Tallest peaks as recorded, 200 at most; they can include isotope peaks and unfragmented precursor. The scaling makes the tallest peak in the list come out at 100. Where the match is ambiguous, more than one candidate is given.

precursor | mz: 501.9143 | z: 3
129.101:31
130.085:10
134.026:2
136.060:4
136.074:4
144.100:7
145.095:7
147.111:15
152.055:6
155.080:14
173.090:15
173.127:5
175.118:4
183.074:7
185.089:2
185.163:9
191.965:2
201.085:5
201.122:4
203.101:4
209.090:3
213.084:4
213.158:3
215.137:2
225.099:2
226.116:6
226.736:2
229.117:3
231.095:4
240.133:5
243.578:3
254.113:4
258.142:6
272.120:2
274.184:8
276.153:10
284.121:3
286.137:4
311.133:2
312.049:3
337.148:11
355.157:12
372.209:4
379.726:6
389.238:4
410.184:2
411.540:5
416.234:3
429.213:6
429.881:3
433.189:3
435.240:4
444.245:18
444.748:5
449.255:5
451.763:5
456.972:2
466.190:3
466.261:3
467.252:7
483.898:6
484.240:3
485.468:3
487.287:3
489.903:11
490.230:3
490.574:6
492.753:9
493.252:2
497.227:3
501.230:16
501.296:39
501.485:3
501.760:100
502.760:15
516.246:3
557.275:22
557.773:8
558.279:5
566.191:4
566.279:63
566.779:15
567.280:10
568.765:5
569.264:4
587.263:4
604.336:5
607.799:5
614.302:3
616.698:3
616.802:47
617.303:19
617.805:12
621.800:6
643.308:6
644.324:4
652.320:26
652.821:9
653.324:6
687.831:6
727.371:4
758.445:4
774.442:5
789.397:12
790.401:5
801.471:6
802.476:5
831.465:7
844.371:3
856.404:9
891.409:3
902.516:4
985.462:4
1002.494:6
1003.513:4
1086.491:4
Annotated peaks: 147.111 [y1], 276.153 [y2], 389.238 [y3], 758.445 [y6], 379.726 [y6^2], 444.245 [y7^2], 566.279 [y9^2], 616.802 [y10^2], 411.540 [y10^3], 652.320 [y11^2], 687.831 [y12^2], 201.085 [b2], 272.120 [b3], 129.101 [y1-H2O], 130.085 [y1-NH3], 258.142 [y2-H2O], 372.209 [y3-NH3], 435.240 [y7-H2O^2], 492.753 [y8-H2O^2], 557.275 [y9-H2O^2], 607.799 [y10-H2O^2], 643.308 [y11-H2O^2], 183.074 [b2-H2O], 254.113 [b3-H2O], 355.157 [b4-H2O], 173.090 [a2], 185.163 [internal-VI-CO], 203.101 [internal-TE-CO], 213.084 [internal-TE-H2O], 213.158 [internal-VI], 231.095 [internal-TE], 444.748 [y7^2 isotope], 493.252 [y8-H2O^2 isotope], 557.773 [y9-H2O^2 isotope], 558.279 [y9-H2O^2 2nd isotope], 566.779 [y9^2 isotope], 567.280 [y9^2 2nd isotope], 617.303 [y10^2 isotope], 617.805 [y10^2 2nd isotope], 652.821 [y11^2 isotope], 653.324 [y11^2 2nd isotope]
Candidate: EAATEN[Deamidated]ENRVIEK
Reliability: 0.98
Modified residues: deamidation on N6 | Theoretical neutral mass: 1502.7213 Da | Bonds covered: 9 of 12 | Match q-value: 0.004 | Protein: Trigger factor (tig, A0A3E2VFI7) | Location: 282-294 | Protein's organism: Enterocloster citroniae | Order not fixed by the main ion series: E5-N6, N8-V10

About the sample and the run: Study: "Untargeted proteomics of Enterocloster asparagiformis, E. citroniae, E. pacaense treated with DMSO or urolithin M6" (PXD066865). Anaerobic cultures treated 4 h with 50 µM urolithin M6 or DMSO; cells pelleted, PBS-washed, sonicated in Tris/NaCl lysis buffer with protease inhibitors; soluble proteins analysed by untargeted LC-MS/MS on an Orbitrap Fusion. Conditions of this sample: material: cell lysate; treatment: vehicle (DMSO); time: 4 h. Protein digestion was performed with trypsin. MS used: Orbitrap Fusion.